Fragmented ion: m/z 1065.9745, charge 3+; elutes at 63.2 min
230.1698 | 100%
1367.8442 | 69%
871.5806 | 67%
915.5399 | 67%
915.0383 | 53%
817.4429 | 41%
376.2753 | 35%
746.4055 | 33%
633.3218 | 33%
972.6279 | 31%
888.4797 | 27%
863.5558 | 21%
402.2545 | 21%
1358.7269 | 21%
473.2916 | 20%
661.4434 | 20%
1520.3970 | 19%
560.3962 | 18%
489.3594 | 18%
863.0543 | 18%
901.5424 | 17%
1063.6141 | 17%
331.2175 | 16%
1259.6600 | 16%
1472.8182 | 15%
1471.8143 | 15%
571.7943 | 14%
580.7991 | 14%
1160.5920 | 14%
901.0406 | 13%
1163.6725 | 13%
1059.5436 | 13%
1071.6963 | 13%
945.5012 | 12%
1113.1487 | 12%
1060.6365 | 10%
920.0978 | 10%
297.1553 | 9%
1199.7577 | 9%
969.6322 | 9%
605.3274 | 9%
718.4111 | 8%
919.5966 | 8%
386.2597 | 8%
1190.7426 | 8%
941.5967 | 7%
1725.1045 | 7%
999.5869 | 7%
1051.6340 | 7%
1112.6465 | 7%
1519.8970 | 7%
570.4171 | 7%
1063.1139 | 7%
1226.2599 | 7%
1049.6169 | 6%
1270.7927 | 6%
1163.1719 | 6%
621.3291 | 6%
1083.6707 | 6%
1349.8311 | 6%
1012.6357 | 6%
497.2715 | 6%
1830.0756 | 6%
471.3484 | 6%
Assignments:
m/z 376.2753: y1
m/z 489.3594: y2
m/z 560.3962: y3
m/z 661.4434: y4
m/z 871.5806: y6
m/z 972.6279: y7
m/z 1071.6963: y8
m/z 1199.7577: y9
m/z 1270.7927: y10
m/z 1367.8442: y11
m/z 1725.1045: y12
m/z 863.0543: y12^2
m/z 919.5966: y13^2
m/z 331.2175: b1
m/z 402.2545: b2
m/z 473.2916: b3
m/z 633.3218: b4
m/z 746.4055: b5
m/z 817.4429: b6
m/z 888.4797: b7
m/z 945.5012: b8
m/z 1059.5436: b9
m/z 1160.5920: b10
m/z 1259.6600: b11
m/z 1358.7269: b12
m/z 1471.8143: b13
m/z 915.0383: b14^2
m/z 1063.1139: b17^2
m/z 1112.6465: b18^2
m/z 1163.1719: b19^2
m/z 471.3484: y2-18
m/z 1349.8311: y11-18
m/z 605.3274: a4
m/z 718.4111: a5
m/z 297.1553: int(PAQ)
m/z 497.2715: int(PAQVT)
m/z 570.4171: int(VIK[+229.1629])
m/z 230.1698: cleaved tag
m/z 863.5558: y12^2 isotope
m/z 915.5399: b14^2 isotope
m/z 920.0978: y13^2 isotope
m/z 1063.6141: b17^2 isotope
m/z 1113.1487: b18^2 isotope
m/z 1163.6725: b19^2 isotope
m/z 1472.8182: b13 isotope
Assignment: [+229.1629]-TAAC[+57.0215]LAAGNTVVIK[+229.1629]PAQVTPLTALK[+229.1629] [0.99]
Molecular formula: C135[13C]12H254N33[15N]3O39S | Monoisotopic mass: 3194.9033 Da | Bond coverage: 23 of 24 | Protein: Cytosolic 10-formyltetrahydrofolate dehydrogenase (Aldh1l1, Q8R0Y6) | Order not shown by the fragments: P20-L21

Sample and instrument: The origin of the sample is Mus musculus. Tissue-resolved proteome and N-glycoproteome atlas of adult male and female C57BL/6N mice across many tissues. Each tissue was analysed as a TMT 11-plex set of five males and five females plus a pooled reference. Cleavage enzyme: trypsin. The fragmentation method was HCD, and the measurements were made on Orbitrap Exploris 240.